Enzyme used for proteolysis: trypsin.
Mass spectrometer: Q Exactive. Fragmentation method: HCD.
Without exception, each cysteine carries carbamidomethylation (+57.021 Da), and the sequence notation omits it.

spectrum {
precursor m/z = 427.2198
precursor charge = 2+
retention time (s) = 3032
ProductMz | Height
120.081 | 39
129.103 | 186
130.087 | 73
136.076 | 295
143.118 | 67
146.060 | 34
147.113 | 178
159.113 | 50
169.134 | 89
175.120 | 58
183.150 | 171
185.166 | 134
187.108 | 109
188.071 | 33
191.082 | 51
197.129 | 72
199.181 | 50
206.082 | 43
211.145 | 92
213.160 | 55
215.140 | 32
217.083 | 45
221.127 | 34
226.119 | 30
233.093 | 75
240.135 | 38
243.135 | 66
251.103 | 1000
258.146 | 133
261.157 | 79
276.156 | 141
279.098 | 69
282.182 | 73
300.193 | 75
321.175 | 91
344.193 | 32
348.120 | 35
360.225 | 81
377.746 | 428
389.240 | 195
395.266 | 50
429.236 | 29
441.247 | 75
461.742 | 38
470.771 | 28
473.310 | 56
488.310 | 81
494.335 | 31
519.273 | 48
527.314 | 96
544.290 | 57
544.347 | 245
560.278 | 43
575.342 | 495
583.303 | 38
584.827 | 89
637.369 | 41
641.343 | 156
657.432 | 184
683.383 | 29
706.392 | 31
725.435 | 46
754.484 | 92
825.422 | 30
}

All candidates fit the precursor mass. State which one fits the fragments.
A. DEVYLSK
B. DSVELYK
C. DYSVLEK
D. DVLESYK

Answer C: DYSVLEK. Tally of matched b and y ions: 1 for A, 1 for B, 6 for C and 1 for D.

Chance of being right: 99%
Annotation:
129.103 y1-H2O
130.087 y1-NH3
136.076 immonium Y
147.113 y1
159.113 int SV-CO
185.166 int VL-CO
187.108 int SV
213.160 int VL
215.140 int LE-CO
243.135 int LE
251.103 a2
258.146 y2-H2O
276.156 y2
279.098 b2
282.182 int SVL-H2O
300.193 int SVL
348.120 b3-H2O
389.240 y3
429.236 int SVLE
488.310 y4
560.278 b5-H2O
575.342 y5